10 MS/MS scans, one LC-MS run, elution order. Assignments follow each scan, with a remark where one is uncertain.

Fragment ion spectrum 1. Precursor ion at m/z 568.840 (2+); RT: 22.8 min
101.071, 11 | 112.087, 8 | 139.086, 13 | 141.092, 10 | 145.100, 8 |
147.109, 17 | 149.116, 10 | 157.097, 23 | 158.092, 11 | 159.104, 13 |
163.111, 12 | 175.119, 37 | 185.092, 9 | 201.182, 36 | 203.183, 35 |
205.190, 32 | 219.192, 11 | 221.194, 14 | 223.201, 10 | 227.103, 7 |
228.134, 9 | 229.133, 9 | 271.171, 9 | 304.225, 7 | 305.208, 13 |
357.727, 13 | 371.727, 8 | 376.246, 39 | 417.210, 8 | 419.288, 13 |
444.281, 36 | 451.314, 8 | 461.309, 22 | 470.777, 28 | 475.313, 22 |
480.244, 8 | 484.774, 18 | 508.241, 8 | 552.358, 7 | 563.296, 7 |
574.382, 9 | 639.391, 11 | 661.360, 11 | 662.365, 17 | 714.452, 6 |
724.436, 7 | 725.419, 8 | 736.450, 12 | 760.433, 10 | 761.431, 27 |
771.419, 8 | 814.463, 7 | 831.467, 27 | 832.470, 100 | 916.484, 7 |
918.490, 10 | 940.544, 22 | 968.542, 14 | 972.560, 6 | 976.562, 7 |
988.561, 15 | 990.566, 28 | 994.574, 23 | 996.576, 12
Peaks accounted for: y1 +R = 175.119 | y6 = 661.360 | y7 +V = 760.433 | b1 +[iTRAQ8plex]-A = 376.246 | b2 +V = 475.313 | b3 +V = 574.382 | y1-NH3 = 158.092 | y2-NH3 = 229.133 | y4-NH3 = 417.210 | immonium Q = 101.071 | immonium R-NH3 = 112.087 | y6 13C = 662.365 | y7 13C = 761.431
Rank 1: [iTRAQ8plex]-AVVQTSAR selected as M+1
P(correct): 70%

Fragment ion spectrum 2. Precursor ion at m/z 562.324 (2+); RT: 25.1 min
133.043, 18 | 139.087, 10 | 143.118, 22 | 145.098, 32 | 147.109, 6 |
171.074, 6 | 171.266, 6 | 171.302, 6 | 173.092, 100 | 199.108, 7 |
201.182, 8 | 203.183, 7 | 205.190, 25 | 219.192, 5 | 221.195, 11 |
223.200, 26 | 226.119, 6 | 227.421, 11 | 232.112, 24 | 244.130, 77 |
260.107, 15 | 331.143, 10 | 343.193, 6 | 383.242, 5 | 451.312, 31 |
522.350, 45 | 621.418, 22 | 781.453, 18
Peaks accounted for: y1 +K[iTRAQ8plex] = 451.312 | y2 +A = 522.350 | y3 +V = 621.418 | y4 +C[Carbamidomethyl] = 781.453 | b2 +TA = 173.092 | b3 +A = 244.130 | b4 +V = 343.193 | b3-H2O = 226.119 | a2 = 145.098 | int VC[Carbamidomethyl]-CO = 232.112 | int VC[Carbamidomethyl] = 260.107 | int AVC[Carbamidomethyl] = 331.143 | immonium C(cam) = 133.043
Rank 1: TAAVC[Carbamidomethyl]VAK[iTRAQ8plex]
P(correct): 99%

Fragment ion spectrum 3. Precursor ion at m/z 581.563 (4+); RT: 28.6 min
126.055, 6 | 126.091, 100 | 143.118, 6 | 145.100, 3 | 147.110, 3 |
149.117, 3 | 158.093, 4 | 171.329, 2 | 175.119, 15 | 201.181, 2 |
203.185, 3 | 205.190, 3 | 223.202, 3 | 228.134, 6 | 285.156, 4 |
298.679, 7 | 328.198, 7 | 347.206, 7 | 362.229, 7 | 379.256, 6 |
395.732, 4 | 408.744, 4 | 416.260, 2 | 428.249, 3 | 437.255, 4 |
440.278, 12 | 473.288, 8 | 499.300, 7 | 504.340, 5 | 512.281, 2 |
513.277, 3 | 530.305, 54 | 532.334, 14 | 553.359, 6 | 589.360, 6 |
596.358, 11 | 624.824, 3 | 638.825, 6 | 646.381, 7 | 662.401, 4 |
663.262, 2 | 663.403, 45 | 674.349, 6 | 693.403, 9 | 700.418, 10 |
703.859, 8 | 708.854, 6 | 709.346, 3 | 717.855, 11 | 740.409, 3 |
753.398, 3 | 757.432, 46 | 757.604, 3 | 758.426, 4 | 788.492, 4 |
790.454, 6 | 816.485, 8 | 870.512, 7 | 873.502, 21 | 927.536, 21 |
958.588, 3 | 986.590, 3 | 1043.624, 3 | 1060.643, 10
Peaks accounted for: y1 +R = 175.119 | y5 = 499.300 | y6 +P = 596.358 | y6++ = 298.679 | y7 +P = 693.403 | y7++ = 347.206 | y8 +P = 790.454 | y8++ = 395.732 | b10++ = 638.825 | b11++ +A = 674.349 | b12++ +S = 717.855 | y1-NH3 = 158.093 | b12-H2O++ = 708.854 | b12-NH3++ = 709.346
Rank 1: [iTRAQ8plex]-SSPSSRPSGEASVPPPPAVGR
P(correct): 90%

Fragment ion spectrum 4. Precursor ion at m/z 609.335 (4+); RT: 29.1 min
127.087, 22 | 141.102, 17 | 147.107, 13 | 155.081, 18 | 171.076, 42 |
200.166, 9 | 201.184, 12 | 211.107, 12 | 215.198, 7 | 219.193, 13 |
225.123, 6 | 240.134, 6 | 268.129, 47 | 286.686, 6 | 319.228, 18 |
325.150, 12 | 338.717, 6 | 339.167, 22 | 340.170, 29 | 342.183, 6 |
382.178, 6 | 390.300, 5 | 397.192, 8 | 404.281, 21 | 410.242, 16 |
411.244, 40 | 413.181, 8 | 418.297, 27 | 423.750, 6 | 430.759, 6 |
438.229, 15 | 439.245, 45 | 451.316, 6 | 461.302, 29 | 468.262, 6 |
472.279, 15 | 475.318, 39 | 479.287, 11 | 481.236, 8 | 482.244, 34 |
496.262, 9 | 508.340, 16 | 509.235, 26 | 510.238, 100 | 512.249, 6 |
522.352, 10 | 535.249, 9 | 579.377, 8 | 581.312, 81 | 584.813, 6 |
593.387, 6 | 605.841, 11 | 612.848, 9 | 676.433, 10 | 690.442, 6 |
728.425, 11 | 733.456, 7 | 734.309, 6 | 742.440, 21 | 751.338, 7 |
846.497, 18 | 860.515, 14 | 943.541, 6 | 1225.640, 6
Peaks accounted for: y1 +K[iTRAQ8plex] = 451.316 | y2 +G = 508.340 | y6 = 846.497 | y6++ = 423.750 | y7 +P = 943.541 | y7++ = 472.279 | b1 +[iTRAQ8plex]-V = 404.281 | b2 +G = 461.302
Rank 1: [iTRAQ8plex]-VGPPGSNGNPGPPGPPGPSGK[iTRAQ8plex] selected as M+2
P(correct): 70%
Alternative assignments: [iTRAQ8plex]-VGPPGSN[Deamidated]GNPGPPGPPGPSGK[iTRAQ8plex] selected as M+1 10%
The 1 Da shift has two readings: isotope or deamidation.

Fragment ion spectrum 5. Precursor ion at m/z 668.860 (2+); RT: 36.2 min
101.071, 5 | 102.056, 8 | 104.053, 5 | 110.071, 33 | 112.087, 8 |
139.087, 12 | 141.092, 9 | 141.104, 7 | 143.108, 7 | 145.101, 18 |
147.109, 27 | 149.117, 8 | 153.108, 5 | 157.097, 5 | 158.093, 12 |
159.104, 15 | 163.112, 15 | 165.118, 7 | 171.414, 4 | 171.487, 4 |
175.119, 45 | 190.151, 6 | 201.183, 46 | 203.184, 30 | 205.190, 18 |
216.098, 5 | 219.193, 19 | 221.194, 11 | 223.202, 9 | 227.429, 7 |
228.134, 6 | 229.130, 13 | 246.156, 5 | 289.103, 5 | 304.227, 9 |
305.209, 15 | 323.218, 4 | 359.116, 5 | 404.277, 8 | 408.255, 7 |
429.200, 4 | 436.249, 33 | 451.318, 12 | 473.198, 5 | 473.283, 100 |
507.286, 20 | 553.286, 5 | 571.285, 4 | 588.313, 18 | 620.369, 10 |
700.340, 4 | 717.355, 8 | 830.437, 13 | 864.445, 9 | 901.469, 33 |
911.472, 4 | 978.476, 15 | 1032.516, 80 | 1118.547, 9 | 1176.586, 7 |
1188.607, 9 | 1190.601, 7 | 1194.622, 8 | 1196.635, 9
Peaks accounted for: y1 +R = 175.119 | y2 +A = 246.156 | y5 +GGL = 473.283 | y6 +N[Deamidated] = 588.313 | y7 +E = 717.355 | y8 +L = 830.437 | y9 +A = 901.469 | b1 +[iTRAQ8plex]-M = 436.249 | b2 +A = 507.286 | b3 +L = 620.369 | b5 +EN[Deamidated] = 864.445 | b7 +GG = 978.476 | y1-NH3 = 158.093 | y2-NH3 = 229.130 | y6-NH3 = 571.285 | a1 = 408.255 | int GGL = 228.134 | int ALEN[Deamidated] = 429.200 | immonium E = 102.056 | immonium M = 104.053 | immonium R-NH3 = 112.087
Rank 1: [iTRAQ8plex]-MALEN[Deamidated]GGLAR
P(correct): 99%

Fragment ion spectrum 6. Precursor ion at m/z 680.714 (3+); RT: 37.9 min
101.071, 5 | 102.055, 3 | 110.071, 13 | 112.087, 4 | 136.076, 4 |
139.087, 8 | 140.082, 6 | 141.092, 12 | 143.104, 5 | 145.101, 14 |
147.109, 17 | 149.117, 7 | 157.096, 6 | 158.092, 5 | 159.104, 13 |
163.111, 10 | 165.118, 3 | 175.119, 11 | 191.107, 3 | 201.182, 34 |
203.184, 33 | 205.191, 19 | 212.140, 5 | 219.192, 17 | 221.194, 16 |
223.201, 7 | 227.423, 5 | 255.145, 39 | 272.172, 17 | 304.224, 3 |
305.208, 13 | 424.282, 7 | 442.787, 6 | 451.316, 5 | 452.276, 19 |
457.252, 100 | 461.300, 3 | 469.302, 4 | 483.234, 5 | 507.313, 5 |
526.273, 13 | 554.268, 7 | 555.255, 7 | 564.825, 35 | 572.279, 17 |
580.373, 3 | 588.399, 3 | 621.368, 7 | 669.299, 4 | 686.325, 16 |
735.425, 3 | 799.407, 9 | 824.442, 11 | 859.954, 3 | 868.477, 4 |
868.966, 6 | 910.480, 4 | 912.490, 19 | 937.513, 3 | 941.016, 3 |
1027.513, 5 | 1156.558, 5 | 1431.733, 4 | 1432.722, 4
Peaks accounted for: y1 +R = 175.119 | y2 +P = 272.172 | y4 +GQ = 457.252 | y5 +N[Deamidated] = 572.279 | y6 +N = 686.325 | y7 +L = 799.407 | y8 +L = 912.490 | y9 +D = 1027.513 | y10 +E = 1156.558 | b1 +[iTRAQ8plex]-F = 452.276 | b2++ +K[iTRAQ8plex] = 442.787 | b3++ +E = 507.313 | b4++ +D = 564.825 | b5++ +L = 621.368 | y1-NH3 = 158.092 | y2-NH3 = 255.145 | y5-NH3 = 555.255 | y6-NH3 = 669.299 | a1 = 424.282 | immonium Q = 101.071 | immonium E = 102.055 | immonium R-NH3 = 112.087
Rank 1: [iTRAQ8plex]-FK[iTRAQ8plex]EDLLNN[Deamidated]GQPR
P(correct): 99%

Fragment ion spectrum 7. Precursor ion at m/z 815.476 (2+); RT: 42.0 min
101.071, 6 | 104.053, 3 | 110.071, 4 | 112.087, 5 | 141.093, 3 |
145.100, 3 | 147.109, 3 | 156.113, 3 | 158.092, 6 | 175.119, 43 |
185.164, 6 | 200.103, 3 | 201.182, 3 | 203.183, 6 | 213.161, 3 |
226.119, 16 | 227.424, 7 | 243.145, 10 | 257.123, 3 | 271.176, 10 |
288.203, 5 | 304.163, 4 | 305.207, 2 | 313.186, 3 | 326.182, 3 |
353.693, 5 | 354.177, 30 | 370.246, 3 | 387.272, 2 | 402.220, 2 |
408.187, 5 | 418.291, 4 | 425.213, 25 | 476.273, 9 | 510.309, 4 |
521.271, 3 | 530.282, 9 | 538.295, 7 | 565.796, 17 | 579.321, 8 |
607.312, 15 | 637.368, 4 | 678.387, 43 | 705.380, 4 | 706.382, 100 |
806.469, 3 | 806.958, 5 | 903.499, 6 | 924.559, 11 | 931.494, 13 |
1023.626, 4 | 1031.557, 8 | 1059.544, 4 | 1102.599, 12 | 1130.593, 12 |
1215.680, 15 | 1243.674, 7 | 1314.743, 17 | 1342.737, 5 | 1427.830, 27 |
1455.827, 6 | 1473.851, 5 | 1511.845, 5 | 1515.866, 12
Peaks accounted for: y1 +R = 175.119 | y2 +I = 288.203 | y3 +V = 387.272 | y8 = 924.559 | y9 +V = 1023.626 | b2 +[iTRAQ8plex]-NM[Carbamidomethyl] = 607.312 | b3 +V = 706.382 | b5 +PQ = 931.494 | b6 +Q = 1059.544 | b7 +A = 1130.593 | b8 +L = 1243.674 | b9 +V = 1342.737 | b10 +I = 1455.827 | y1-NH3 = 158.092 | y2-NH3 = 271.176 | y3-NH3 = 370.246 | a2 = 579.321 | a3 = 678.387 | a5 = 903.499 | a6 = 1031.557 | a7 = 1102.599 | a8 = 1215.680 | a9 = 1314.743 | a10 = 1427.830 | precursor-H2O++ = 806.469 | precursor-NH3++ = 806.958 | int LV-CO = 185.164 | int QA = 200.103 | int LV = 213.161 | int PQ = 226.119 | int QQ = 257.123 | int QAL = 313.186 | int PQQ = 354.177 | int PQQA = 425.213 | int PQQAL = 538.295 | int PQQALV = 637.368 | immonium Q = 101.071 | immonium M = 104.053 | immonium R-NH3 = 112.087
Rank 1: [iTRAQ8plex]-NM[Carbamidomethyl]VPQQALVIR
P(correct): 60%

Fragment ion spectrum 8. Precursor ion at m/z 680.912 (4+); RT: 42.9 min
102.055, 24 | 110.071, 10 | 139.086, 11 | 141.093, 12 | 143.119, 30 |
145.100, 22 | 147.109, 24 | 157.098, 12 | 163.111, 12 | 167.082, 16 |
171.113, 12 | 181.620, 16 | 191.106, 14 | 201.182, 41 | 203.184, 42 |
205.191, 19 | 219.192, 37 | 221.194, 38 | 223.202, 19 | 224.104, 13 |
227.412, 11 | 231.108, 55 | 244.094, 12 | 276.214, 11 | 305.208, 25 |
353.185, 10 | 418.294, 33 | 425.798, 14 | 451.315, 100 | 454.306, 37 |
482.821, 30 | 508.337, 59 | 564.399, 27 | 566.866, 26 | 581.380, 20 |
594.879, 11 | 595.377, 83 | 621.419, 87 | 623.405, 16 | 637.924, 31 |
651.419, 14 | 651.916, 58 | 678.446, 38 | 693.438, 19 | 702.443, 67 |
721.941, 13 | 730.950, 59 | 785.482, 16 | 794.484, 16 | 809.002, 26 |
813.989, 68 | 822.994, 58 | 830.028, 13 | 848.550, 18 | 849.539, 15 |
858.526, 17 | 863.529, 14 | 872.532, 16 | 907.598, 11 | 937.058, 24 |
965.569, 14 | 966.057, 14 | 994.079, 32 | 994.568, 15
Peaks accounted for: no ion series assigned
Rank 1: none found

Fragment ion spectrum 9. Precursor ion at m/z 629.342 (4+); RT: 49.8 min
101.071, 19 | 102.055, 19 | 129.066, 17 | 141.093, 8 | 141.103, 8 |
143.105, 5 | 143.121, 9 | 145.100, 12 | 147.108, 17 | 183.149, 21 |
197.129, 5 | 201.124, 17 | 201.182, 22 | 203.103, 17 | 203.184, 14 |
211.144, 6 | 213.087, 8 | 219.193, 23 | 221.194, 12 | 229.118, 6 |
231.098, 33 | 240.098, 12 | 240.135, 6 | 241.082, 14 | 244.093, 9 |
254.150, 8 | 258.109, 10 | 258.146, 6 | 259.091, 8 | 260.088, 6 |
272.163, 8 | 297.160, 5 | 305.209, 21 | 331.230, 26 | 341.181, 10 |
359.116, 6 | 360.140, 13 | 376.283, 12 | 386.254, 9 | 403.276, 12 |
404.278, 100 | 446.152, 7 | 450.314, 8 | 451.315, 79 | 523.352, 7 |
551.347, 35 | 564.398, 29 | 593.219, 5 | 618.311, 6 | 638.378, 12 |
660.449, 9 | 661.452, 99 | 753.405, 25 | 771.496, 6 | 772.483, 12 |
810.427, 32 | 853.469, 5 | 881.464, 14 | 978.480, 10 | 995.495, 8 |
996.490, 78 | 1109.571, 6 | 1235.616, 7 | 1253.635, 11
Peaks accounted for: y1 +K[iTRAQ8plex] = 451.315 | y2 +L = 564.398 | y3 +P = 661.452 | y3++ = 331.230 | b1 +[iTRAQ8plex]-V = 404.278 | b2 +F = 551.347 | b3 +S = 638.378 | b4 +N[Deamidated] = 753.405 | b5 +G = 810.427 | b6 +A = 881.464 | b7 +D = 996.490 | b8 +L = 1109.571 | b10 +SG = 1253.635 | y4-H2O = 771.496 | y4-NH3 = 772.483 | b7-H2O = 978.480 | b10-H2O = 1235.616 | a1 = 376.283 | a2 = 523.352 | a6 = 853.469 | int GA = 129.066 | int PL-CO = 183.149 | int LS = 201.124 | int TE-CO = 203.103 | int PL = 211.144 | int TE-H2O = 213.087 | int DL = 229.118 | int TE = 231.098 | int EQ-H2O = 240.098 | int LSG-H2O = 240.135 | int EE-H2O = 241.082 | int N[Deamidated]GA = 244.093 | int EQ = 258.109 | int LSG = 258.146 | int EE = 259.091 | int SN[Deamidated]G = 260.088 | int N[Deamidated]GAD = 359.116 | int TEE = 360.140 | immonium Q = 101.071 | immonium E = 102.055 | whole tag = 305.209
Rank 1: [iTRAQ8plex]-VFSN[Deamidated]GADLSGITEEQPLK[iTRAQ8plex]
P(correct): 99%

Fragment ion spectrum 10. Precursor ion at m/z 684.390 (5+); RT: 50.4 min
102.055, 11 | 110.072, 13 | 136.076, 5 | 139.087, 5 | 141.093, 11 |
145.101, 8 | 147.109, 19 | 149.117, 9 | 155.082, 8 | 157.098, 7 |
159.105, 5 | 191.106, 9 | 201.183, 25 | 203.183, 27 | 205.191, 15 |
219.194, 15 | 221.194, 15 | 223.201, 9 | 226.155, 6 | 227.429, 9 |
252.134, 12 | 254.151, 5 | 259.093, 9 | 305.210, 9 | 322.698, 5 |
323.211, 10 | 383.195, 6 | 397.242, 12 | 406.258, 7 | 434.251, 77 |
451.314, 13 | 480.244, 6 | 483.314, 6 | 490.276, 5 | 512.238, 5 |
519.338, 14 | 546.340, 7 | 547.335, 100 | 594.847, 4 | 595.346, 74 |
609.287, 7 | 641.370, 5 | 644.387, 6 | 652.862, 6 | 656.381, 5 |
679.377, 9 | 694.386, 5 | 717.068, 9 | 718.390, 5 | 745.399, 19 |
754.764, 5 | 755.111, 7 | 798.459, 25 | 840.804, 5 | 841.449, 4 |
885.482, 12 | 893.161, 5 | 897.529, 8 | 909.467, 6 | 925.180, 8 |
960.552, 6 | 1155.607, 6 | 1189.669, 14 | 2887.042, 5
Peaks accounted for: y1 +K[iTRAQ8plex] = 451.314 | y4++ +RGE = 397.242 | y6++ +AD = 490.276 | y8 +PL = 1189.669 | y8++ = 595.346 | y9++ +D = 652.862 | y11++ +GQ = 745.399 | y12+++ +K[iTRAQ8plex] = 641.370 | y13+++ +N = 679.377 | y14+++ +L = 717.068 | y15+++ +L = 754.764 | y17+++ +EE = 840.804 | y20+++ +PGV = 925.180 | b1 +[iTRAQ8plex]-E = 434.251 | b2 +L = 547.335 | b3 +P = 644.387 | b5 +PG = 798.459 | b6 +V = 897.529 | b8 +EE = 1155.607 | a1 = 406.258 | a2 = 519.338 | int PG = 155.082 | int GV = 157.098 | int PPG = 252.134 | int PPGVE = 480.244 | int PPGVEE = 609.287 | immonium E = 102.055 | whole tag = 305.210
Rank 1: [iTRAQ8plex]-ELPPGVEELLNK[iTRAQ8plex]GQDPLADRGEK[iTRAQ8plex] selected as M+1
P(correct): 95%

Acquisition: The sample is from Capra hircus. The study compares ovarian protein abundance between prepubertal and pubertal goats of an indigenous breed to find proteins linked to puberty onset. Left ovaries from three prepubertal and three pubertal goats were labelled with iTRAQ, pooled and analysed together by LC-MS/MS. Conditions of this sample: strain: Anhui white goat; material: ovary; itraq mix: prepubertal and pubertal ovaries. Cleavage enzyme: trypsin. Spectrometer: Q Exactive HF.